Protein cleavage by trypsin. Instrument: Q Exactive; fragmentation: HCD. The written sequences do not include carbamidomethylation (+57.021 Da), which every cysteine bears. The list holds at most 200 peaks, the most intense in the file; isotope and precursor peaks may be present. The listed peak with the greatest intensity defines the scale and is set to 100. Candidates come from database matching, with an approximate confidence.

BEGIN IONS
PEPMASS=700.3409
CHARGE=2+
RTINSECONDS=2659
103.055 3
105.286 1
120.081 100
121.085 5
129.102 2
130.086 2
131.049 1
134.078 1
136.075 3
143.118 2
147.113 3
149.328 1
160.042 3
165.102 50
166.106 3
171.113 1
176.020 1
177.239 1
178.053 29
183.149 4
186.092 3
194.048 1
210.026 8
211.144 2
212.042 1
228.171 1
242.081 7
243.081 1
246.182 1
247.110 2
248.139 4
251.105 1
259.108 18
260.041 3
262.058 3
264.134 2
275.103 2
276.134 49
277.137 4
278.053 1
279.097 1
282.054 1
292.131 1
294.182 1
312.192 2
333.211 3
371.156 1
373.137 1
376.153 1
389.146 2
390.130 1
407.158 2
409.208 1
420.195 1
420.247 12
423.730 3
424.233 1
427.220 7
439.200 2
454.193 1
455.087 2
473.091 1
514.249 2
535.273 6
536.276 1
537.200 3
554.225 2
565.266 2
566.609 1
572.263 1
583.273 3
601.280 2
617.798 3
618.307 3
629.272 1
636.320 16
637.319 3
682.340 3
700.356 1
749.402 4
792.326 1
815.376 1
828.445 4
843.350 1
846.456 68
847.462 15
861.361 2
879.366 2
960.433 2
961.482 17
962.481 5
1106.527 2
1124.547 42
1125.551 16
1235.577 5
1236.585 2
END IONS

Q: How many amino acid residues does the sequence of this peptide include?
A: It has 12 residues.

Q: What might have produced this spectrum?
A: FQYDPITDSSVK
Certainty: 99%
Alternatives: none close

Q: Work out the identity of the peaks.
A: 120.081: imm. F, 121.085: imm. F 13C, 129.102: y1-H2O+, 130.086: y1-NH3+, 136.075: imm. Y, 147.113: y1+, 183.149: internal PI-CO, 211.144: internal PI, 228.171: y2-H2O+, 246.182: y2+, 248.139: a2+, 251.105: internal YD-CO, 259.108: b2-NH3+, 264.134: internal QY-CO, 276.134: b2+, 277.137: b2+ 13C, 279.097: internal YD, 292.131: internal QY, 294.182: internal PIT-H2O, 312.192: internal PIT, 333.211: y3+, 376.153: internal YDP, 407.158: internal QYD, 420.247: y4+, 423.730: y8++, 424.233: y8++ 13C, 427.220: internal DPIT, 439.200: b3+, 514.249: internal PITDS, 535.273: y5+, 536.276: y5+ 13C, 537.200: b4-NH3+, 554.225: b4+, 601.280: internal PITDSS, 617.798: y11-H2O++, 636.320: y6+, 637.319: y6+ 13C, 749.402: y7+, 828.445: y8-H2O+, 846.456: y8+, 847.462: y8+ 13C, 961.482: y9+, 962.481: y9+ 13C, 1106.527: y10-H2O+, 1124.547: y10+, 1125.551: y10+ 13C

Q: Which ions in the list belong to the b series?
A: b2, b3 and b4.

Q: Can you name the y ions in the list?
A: y1, y2, y3, y4, y5, y6, y7, y8, y9 and y10.